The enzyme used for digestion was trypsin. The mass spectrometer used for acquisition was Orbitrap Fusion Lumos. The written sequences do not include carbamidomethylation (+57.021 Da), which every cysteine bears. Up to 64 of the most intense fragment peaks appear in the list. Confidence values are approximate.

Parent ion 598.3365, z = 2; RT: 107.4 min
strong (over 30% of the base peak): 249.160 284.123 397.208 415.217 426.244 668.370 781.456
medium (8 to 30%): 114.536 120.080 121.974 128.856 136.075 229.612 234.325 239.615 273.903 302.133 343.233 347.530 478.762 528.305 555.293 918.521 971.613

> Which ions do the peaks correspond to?
426.244: y4; 555.293: y5 +E; 668.370: y6 +L; 781.456: y7 +I; 302.133: b3 +[Acetyl]-SAT; 415.217: b4 +L; 528.305: b5 +I; 284.123: b3-H2O; 397.208: b4-H2O

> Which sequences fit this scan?
[Acetyl]-SATLILEPPGR (confidence 0.99)

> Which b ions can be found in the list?
b3, b4 and b5.